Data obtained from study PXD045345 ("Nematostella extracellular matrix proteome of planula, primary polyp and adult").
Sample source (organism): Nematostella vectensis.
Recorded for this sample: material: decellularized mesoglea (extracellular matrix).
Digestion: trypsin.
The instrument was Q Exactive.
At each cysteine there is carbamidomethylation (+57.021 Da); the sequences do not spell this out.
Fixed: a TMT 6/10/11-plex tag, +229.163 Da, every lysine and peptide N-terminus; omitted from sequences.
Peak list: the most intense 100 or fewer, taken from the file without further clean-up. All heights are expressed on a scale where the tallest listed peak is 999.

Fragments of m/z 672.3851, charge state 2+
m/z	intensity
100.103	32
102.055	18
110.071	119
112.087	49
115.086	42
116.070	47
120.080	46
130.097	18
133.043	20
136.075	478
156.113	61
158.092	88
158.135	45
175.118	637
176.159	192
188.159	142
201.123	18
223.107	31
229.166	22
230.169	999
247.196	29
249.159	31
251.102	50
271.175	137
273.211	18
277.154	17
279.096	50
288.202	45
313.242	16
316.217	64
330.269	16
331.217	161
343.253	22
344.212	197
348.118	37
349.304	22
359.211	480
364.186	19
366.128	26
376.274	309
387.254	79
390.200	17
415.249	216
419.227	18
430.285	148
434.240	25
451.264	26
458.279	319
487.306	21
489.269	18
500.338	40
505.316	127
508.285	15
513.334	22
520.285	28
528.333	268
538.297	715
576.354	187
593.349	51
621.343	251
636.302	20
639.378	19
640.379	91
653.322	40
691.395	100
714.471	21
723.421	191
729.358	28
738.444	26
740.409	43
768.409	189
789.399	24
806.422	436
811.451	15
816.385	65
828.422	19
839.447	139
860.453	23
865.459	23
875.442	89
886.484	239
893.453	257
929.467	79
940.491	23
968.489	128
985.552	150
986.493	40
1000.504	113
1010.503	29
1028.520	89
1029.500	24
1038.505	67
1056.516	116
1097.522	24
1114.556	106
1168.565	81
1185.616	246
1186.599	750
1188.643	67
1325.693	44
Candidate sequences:
1. EVYFAEK (confidence 99%)
Calculated mass: 1342.7538 Da
Mass error: +1.3 ppm
Matched intensity: 40%
Bond coverage: 6 of 6
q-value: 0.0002
Observed mass: 1342.756 Da
Peak identities: 376.274 y1, 505.316 y2, 576.354 y3, 723.421 y4, 886.484 y5, 985.552 y6, 359.211 b1, 458.279 b2, 621.343 b3, 768.409 b4, 839.447 b5, 968.489 b6, 487.306 y2-H2O, 331.217 a1, 430.285 a2, 593.349 a3, 811.451 a5, 940.491 a6, 102.055 imm E, 120.080 imm F, 136.075 imm Y, 230.169 whole tag